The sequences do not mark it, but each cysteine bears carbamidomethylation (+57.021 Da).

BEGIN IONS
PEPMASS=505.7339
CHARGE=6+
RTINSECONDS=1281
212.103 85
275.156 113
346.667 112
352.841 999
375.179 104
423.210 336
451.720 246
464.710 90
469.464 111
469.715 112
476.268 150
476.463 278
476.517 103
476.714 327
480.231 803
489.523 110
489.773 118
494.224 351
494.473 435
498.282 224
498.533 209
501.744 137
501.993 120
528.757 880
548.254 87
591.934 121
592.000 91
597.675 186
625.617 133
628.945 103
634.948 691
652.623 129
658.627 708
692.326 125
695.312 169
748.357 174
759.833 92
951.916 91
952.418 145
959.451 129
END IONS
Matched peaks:
| m/z | ion |
|---|---|
| 748.357 | y7 |
| 423.210 | y8++ +P |
| 451.720 | y9++ +G |
| 959.451 | y10 +G |
| 480.231 | y10++ |
| 528.757 | y11++ +P |
| 352.841 | y11+++ |
| 692.326 | b5 |
| 346.667 | b5++ |
| 375.179 | b6++ +G |
| 548.254 | b14+++ |
| 591.934 | b15+++ +M |
| 951.916 | b16++ +E |
| 634.948 | b16+++ |
| 658.627 | b17+++ +A |
| 494.224 | b9-NH3++ |
| 212.103 | internal GPG |
| 952.418 | b16++ 13C |
Possible sequences:
- RPWHDGPGTSEHREMEAPGGPSEDRGGK (0.90)
Elemental formula: C125H189N43O44S; Precursor error: +0.1 ppm; Backbone bonds with an ion: 10 of 27; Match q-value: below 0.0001; Residues the ladder does not order: R1-D5, P7-E14, S22-K28

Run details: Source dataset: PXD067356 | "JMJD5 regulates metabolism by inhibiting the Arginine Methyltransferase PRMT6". Organisms in this study: Homo sapiens and Mus musculus. Conditions of this sample: genotype: JMJD5 wild type. The protease used was trypsin. Mass spectrometer: Orbitrap Fusion Lumos. Fragmentation method: HCD.